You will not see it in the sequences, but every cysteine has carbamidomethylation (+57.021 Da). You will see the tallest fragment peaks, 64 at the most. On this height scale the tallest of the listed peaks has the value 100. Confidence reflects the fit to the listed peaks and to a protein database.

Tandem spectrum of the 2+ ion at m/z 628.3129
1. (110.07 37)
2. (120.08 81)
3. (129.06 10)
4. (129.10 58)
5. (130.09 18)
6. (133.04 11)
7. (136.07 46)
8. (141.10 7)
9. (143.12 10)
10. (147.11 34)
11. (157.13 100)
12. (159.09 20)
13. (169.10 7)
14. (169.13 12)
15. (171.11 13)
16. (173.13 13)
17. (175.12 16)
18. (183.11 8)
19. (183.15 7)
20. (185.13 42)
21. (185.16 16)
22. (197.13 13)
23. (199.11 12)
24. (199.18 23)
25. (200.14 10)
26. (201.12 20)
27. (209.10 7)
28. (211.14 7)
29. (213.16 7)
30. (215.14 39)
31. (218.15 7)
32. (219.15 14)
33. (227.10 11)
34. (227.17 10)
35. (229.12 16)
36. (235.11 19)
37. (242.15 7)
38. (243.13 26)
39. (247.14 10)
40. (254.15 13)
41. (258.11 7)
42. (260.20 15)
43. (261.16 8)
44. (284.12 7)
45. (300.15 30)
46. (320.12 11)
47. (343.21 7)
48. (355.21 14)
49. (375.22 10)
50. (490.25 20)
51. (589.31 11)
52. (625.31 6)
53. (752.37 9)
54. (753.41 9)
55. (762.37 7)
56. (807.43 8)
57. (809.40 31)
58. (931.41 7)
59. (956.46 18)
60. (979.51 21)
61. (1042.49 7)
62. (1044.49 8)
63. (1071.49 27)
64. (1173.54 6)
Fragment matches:
- y1 +K, 147.11
- y2 +L, 260.20
- y3 +D, 375.22
- y4 +D, 490.25
- y5 +V, 589.31
- y6 +Y, 752.37
- y7 +G, 809.40
- y8 +F, 956.46
- y9 +D, 1071.49
- b2 +AL, 185.13
- b3 +D, 300.15
- y1-H2O, 129.10
- y1-NH3, 130.09
- a2, 157.13
- LD-CO internal, 201.12
- LD internal, 229.12
- DFG internal, 320.12
- immonium F, 120.08
- immonium Y, 136.07
Match: ALDFGYVDDLK (99%)
Chemical formula: C58H86N12O19
Calculated monoisotopic mass: 1254.6132 Da
Measured neutral mass: 1254.611 Da
Order taken from the database: A1-L2

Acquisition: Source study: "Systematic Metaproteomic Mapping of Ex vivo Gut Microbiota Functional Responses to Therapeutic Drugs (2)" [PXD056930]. Recorded for this sample: organism: human gut metagenome; material: feces (ex vivo cultured gut microbiota). The digest was prepared with trypsin. Mass spectrometer: Orbitrap Exploris 480. Fragmentation method: HCD.